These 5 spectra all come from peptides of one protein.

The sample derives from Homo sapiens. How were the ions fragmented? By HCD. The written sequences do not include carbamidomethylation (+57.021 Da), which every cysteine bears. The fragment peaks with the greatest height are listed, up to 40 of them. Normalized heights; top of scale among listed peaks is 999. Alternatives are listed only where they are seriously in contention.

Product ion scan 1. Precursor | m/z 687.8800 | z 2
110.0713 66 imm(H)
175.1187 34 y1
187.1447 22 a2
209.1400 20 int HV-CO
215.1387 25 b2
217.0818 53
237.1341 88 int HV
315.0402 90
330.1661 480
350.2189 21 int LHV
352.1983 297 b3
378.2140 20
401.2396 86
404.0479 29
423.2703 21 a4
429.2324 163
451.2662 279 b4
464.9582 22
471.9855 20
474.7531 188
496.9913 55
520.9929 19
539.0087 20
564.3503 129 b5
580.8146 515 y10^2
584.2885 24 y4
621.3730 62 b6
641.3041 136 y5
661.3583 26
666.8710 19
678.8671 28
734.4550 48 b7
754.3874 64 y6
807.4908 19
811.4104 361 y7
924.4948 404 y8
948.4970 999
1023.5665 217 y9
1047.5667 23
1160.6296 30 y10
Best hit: TLHVIGIGFFDR, very high

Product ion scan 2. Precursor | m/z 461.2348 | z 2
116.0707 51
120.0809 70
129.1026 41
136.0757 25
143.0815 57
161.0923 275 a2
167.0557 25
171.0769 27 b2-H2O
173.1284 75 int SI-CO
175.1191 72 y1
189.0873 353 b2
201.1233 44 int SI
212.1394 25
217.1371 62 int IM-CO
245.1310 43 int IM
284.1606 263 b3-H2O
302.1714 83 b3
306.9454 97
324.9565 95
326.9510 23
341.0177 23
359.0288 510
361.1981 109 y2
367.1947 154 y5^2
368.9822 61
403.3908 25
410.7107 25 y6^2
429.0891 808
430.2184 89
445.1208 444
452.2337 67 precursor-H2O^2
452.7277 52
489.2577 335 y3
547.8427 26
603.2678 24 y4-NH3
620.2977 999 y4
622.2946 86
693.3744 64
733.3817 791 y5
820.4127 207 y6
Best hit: TSIMQWR, very high

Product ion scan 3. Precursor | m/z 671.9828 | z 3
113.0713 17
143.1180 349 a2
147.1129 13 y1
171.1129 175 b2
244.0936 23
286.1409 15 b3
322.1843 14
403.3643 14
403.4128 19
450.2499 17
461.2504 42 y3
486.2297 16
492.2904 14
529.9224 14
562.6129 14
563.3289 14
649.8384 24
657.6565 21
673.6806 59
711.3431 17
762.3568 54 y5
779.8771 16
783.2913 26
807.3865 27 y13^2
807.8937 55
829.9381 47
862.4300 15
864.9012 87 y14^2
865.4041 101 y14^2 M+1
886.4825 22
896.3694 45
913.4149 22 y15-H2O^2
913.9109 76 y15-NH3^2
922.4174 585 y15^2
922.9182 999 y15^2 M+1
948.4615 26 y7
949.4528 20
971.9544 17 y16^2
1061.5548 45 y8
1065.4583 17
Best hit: AVDDSNDHVLSVWDWQK, very high

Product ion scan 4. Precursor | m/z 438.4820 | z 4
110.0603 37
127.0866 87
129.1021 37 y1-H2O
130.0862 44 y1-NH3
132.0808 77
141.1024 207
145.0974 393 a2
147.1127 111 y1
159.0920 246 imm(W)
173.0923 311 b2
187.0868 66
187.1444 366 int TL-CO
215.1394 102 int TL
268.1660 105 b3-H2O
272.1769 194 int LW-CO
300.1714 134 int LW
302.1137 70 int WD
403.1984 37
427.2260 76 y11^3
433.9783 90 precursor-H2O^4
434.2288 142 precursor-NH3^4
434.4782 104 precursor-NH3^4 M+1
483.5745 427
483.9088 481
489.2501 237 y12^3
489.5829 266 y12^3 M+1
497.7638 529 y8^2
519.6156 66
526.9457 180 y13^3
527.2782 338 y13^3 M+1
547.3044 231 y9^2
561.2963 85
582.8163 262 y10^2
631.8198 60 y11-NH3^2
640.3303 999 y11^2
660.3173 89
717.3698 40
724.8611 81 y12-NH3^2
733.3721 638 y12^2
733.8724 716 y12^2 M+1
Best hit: ATLWDAVGHRPVWDK, very high

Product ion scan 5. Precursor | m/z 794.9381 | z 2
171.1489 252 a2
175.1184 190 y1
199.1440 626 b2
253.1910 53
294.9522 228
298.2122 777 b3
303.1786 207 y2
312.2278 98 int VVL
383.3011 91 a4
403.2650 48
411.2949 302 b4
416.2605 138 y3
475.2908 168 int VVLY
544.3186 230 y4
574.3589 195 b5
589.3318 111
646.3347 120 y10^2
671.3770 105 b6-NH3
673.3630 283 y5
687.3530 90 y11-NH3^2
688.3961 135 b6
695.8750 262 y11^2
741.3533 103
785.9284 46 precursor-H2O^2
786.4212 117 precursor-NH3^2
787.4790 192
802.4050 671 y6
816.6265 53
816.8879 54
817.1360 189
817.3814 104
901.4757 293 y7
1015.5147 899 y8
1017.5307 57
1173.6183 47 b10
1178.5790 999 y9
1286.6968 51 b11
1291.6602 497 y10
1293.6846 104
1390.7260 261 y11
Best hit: VVVLYNVEEQLQR, very high

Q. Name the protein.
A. Echinoderm microtubule-associated protein-like 1 (EML1, O00423).

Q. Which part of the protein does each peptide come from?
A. VVVLYNVEEQLQR (253-265), TLHVIGIGFFDR (315-326), AVDDSNDHVLSVWDWQK (344-360), ATLWDAVGHRPVWDK (567-581), TSIMQWR (807-813).

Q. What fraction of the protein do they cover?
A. Covered residues: 64/815 (8%).